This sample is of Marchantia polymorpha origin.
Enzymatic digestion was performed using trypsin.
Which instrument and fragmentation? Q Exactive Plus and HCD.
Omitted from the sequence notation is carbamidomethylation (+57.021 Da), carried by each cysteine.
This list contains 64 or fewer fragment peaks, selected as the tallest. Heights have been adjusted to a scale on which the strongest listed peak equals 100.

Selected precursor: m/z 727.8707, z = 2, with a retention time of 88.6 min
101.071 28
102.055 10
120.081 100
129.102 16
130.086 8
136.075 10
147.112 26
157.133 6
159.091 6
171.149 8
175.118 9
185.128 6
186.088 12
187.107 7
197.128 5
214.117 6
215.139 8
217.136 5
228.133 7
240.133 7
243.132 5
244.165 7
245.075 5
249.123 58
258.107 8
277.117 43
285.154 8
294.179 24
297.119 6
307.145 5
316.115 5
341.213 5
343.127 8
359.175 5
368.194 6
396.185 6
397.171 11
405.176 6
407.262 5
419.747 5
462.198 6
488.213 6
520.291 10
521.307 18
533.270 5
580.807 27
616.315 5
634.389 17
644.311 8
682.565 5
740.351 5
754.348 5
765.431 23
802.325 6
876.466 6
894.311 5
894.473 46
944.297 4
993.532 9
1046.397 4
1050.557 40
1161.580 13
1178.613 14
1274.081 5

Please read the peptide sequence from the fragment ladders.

Precursor m/z 727.8707, charge 2+, neutral mass 1453.727 Da.

y series (read from the C-terminus; start 19.018, water plus a proton):
y1 147.112: +128.094 = K
y2 294.179: +147.067 = F
y3 407.262: +113.083 = L/I
y4 521.307: +114.045 = N
y5 634.389: +113.082 = L/I
y6 765.431: +131.042 = M
y7 894.473: +129.042 = E
y8 993.532: +99.059 = V
y9 1050.557: +57.025 = G
y10 1178.613: +128.056 = Q
Delta mass, final y ion to intact peptide (MH+): 276.12 = possibly E + F (order not shown)

b series, reading in from the N-terminus, initial value a proton (1.007):
b2 277.117: +276.110 = possibly E + F (order not shown)
b3 405.176: +128.059 = Q
b4 462.198: +57.022 = G

The steps fix {276.110}QGVEMLNLFK, where a mass stands for residues that they leave open. L is written for L/I.

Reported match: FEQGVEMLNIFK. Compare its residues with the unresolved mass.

- FE: calculated 276.111, observed 276.110
Peptide mass: 1453.728 Da (calculated).

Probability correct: 0.99
Labelled peaks: immonium Q 101.071 | immonium E 102.055 | immonium F 120.081 | y1-H2O+ 129.102 | y1-NH3+ 130.086 | y1+ 147.112 | internal-QG 186.088 | internal-LN 228.133 | a2+ 249.123 | internal-EQ 258.107 | b2+ 277.117 | internal-QGV 285.154 | y2+ 294.179 | internal-MLN 359.175 | b3+ 405.176 | y3+ 407.262 | b4+ 462.198 | internal-EMLN 488.213 | y4+ 521.307 | y10-H2O++ 580.807 | y5+ 634.389 | y6+ 765.431 | y7-H2O+ 876.466 | y7+ 894.473 | y8+ 993.532 | y9+ 1050.557 | y10+ 1178.613